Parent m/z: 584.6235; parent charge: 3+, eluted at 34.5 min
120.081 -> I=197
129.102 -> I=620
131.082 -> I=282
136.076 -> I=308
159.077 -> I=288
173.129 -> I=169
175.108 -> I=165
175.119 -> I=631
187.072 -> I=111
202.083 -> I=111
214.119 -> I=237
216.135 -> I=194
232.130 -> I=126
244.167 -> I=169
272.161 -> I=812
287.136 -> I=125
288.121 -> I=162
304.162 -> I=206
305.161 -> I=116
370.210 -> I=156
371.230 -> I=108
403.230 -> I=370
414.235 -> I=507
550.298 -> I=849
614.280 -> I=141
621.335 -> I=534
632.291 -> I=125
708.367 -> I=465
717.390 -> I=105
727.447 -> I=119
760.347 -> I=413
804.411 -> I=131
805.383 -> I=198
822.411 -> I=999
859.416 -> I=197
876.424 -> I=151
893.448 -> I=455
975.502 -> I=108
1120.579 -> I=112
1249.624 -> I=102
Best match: TGESKEQVANSAFVER 0.99
Calculated mass: 1750.8486 Da | Precursor error: +0.0 ppm | Share of listed intensity explained: 65%
Fragment ions:
ion	m/z
Imm-F	120.081
a2+	131.082
b2+	159.077
y1+	175.119
int GE	187.072
int NS	202.083
int SK	216.135
y2-NH3+	287.136
b3+	288.121
y2+	304.162
y3+	403.230
y4+	550.298
b6-H2O+	614.280
y5+	621.335
b6+	632.291
y6+	708.367
b7+	760.347
y7-NH3+	805.383
y7+	822.411
b8+	859.416
y8-NH3+	876.424
y8+	893.448
y10+	1120.579
y11+	1249.624

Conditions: Organism of origin: Homo sapiens. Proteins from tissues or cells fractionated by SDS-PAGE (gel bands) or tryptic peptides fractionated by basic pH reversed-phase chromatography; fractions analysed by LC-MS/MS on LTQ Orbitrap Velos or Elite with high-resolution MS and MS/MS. The sample: clinical group: histologically normal; time: fetal; material: liver; extract: basic reversed-phase peptide fractionation; method: basic reversed-phase fractionation, LTQ Orbitrap Elite; fraction: 07. Tandem mass spectra were obtained by HCD.